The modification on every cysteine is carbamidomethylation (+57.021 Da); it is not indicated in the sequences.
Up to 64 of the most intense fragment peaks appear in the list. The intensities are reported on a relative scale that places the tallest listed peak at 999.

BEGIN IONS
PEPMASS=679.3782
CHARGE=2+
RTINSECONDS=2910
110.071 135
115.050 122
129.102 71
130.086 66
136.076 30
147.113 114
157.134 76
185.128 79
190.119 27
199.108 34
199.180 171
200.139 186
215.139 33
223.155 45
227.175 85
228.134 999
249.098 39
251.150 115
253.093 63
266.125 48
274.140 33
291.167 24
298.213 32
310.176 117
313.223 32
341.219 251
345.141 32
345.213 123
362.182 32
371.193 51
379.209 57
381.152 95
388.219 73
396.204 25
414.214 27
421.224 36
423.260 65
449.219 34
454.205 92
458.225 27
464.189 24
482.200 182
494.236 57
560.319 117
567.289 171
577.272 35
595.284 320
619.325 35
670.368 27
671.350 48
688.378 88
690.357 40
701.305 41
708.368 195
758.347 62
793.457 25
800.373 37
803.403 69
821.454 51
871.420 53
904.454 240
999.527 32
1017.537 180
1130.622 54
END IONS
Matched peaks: y1 +K at 147.113, y2 +Y at 310.176, y3 +L at 423.260, y4 +H at 560.319, y5 +Q at 688.378, y6 +D at 803.403, y7 +T at 904.454, y8 +L at 1017.537, y9 +L at 1130.622, b1 +(carb)-A at 115.050, b2 +L at 228.134, b3 +L at 341.219, y1-H2O at 129.102, y1-NH3 at 130.086, y5-NH3 at 671.350, y8-H2O at 999.527, a2 at 200.139, a3 at 313.223, internal-LL-CO at 199.180, internal-LT at 215.139, internal-HL-CO at 223.155, internal-LL at 227.175, internal-HL at 251.150, internal-QH at 266.125, internal-TDQ at 345.141, internal-QHL at 379.209, internal-DQH at 381.152, internal-HLY at 414.214, internal-LTDQ at 458.225, internal-TDQH at 482.200, internal-DQHL at 494.236, imm. H at 110.071, imm. Y at 136.076
Proposed peptide: (carb)-ALLLTDQHLYK
Conf.: very high, 99%
Modifications: carbamylation on the N-terminus | Calculated monoisotopic mass: 1356.7402 Da | Share of listed intensity explained: 67% | Protein's organism: Homo sapiens | Observed mass: 1356.742 Da

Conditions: The material is from Homo sapiens. Protein digestion was performed with trypsin. Note that fragmentation was by HCD.